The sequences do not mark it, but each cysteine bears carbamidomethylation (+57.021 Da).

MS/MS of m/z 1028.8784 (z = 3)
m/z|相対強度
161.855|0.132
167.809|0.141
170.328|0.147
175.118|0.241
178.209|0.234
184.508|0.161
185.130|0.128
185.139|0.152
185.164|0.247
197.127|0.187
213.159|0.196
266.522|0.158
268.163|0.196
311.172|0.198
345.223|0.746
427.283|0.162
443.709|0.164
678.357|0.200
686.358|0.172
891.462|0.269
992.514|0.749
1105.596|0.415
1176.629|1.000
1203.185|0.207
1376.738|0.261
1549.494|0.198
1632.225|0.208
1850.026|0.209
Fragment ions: y1 +R at 175.12, y3 +GL at 345.22, y6 +FAD at 678.36, y8 +NV at 891.46, y9 +T at 992.51, y10 +I at 1105.60, y11 +A at 1176.63, y13 +SI at 1376.74, b2 +IV at 213.16, a2 at 185.16, PAV internal at 268.16
Best candidate: IVEQMKPAVNLDELQSIAITNVFADGLR
Probability correct: 0.90
Modified residues: none; Formula: C136H226N36O43S; Calculated mass: 3083.6325 Da; Backbone bonds with an ion: 9 of 27; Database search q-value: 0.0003; Protein match: DUF4168 domain-containing protein (Fjoh_4943, A5FA26); Position in protein: 77-104; Order taken from the database: I1-V2, E3-Q15, S16-I17, N21-V22, F23-D25, G26-L27

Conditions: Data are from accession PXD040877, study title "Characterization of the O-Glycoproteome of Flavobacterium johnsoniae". Organism: Flavobacterium johnsoniae UW101. Recorded for this sample: strain: UW101; material: soluble fraction; extract: SDS-PAGE gel bands, trypsin digest. The digesting enzyme was trypsin. For these measurements the instrument was Orbitrap Fusion Lumos.